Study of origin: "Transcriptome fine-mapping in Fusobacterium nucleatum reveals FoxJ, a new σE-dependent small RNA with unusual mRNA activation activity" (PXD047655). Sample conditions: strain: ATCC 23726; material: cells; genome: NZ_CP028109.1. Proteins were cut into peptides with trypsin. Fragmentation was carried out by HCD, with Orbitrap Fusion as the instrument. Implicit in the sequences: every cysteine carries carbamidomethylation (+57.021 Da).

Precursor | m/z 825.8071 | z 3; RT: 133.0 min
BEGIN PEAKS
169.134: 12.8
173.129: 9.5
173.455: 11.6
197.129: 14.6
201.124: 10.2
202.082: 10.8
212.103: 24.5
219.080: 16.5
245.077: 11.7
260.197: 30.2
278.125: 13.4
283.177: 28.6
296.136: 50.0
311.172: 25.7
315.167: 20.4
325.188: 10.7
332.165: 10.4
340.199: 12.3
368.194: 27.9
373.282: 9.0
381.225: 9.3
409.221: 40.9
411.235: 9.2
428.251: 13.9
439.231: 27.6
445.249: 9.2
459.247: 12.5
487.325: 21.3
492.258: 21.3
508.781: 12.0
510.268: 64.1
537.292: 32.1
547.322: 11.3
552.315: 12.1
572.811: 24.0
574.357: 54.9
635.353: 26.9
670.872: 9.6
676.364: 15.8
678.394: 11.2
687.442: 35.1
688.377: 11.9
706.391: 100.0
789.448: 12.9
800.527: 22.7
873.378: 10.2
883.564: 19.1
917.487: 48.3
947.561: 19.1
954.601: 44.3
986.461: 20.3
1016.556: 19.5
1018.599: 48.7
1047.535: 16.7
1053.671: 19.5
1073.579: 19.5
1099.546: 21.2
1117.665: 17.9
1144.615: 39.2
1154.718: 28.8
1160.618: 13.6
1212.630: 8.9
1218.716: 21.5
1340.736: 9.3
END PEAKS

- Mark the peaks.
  {"260.197": "y2", "373.282": "y3", "487.325": "y4", "574.357": "y5", "687.442": "y6", "800.527": "y7", "947.561": "y8", "1018.599": "y9", "1117.665": "y10", "1218.716": "y11", "296.136": "b3", "409.221": "b4", "510.268": "b5", "706.391": "b7", "917.487": "b10", "459.247": "b10++", "1016.556": "b11", "508.781": "b11++", "1073.579": "b12", "537.292": "b12++", "1144.615": "b13", "572.811": "b13++", "883.564": "y8-CH4SO", "954.601": "y9-CH4SO", "1053.671": "y10-CH4SO", "1154.718": "y11-CH4SO", "278.125": "b3-H2O", "492.258": "b5-H2O", "688.377": "b7-H2O", "1340.736": "b15-H2O", "670.872": "b15-H2O++", "381.225": "a4", "678.394": "a7", "169.134": "int PV-CO", "173.129": "int TV-CO", "197.129": "int PV", "201.124": "int TV", "202.082": "int SN", "212.103": "int PGG", "219.080": "int AM[Oxidation]", "311.172": "int VPGG", "315.167": "int LSN", "332.165": "int AM[Oxidation]L", "368.194": "int PGGVG", "428.251": "int LLSN", "439.231": "int SHIT", "445.249": "int AM[Oxidation]LL"}

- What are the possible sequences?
  ASHITPVPGGVGALTVAM[Oxidation]LLSNILK
Probability: 99%

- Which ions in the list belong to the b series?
  b3, b4, b5, b7, b10, b11, b12 and b13.